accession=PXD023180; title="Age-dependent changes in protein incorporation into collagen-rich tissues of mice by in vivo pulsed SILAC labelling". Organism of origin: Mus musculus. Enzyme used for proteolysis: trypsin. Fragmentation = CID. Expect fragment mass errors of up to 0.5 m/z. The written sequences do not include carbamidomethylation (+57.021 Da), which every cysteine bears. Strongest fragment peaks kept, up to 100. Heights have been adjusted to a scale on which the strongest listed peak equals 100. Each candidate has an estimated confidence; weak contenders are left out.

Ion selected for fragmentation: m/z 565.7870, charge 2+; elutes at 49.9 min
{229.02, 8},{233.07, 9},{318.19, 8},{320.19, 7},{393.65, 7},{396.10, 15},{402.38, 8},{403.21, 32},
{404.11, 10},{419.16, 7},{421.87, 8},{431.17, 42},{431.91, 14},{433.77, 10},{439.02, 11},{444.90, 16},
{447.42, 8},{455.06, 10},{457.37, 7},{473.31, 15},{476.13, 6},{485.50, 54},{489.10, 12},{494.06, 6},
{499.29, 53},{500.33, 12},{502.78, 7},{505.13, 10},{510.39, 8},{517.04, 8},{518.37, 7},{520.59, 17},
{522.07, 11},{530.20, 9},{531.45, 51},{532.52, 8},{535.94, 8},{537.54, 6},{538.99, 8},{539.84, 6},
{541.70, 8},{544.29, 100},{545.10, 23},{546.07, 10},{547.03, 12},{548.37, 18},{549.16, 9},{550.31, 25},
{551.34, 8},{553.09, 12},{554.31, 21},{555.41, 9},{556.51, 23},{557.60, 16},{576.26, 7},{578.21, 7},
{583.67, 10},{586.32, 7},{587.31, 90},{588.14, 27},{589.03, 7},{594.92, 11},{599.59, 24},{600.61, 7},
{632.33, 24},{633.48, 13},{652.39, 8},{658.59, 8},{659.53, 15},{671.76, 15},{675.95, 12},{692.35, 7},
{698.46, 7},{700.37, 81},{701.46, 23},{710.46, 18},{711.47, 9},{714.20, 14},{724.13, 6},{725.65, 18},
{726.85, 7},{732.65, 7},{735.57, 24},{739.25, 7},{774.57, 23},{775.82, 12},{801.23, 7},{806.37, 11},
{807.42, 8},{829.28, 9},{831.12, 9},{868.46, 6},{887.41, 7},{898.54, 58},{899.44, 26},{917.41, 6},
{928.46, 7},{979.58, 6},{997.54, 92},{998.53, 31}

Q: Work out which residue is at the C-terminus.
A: Aspartate, D.

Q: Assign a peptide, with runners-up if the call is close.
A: DSDILGK[Label:13C(6)]YVD
Confidence: confident
Alternatives: none

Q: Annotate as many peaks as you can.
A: 544.29 = b_5+, 997.54 = b_9+, 587.31 = y_5+, 700.37 = y_6+, 898.54 = b_8+, 499.29 = b_9++ or y_9-H2O++, 431.17 = b_4+, 403.21 = a_4+, 998.53 = b_9+ isotope, 588.14 = y_5+ isotope, 899.44 = b_8+ isotope, 545.10 = b_5+ isotope, 701.46 = y_6+ isotope, 396.10 = y_3+, 530.20 = y_4+, 233.07 = y_2+, 318.19 = b_3+, 928.46 = y_8+, 979.58 = b_9-H2O+

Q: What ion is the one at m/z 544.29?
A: The signal at m/z 544.29 is annotated b_5+: the first 5 residues (DSDIL), charge 1+.

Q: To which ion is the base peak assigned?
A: The ion at m/z 544.29 is b_5+, corresponding to the first 5 residues (DSDIL), charge 1+.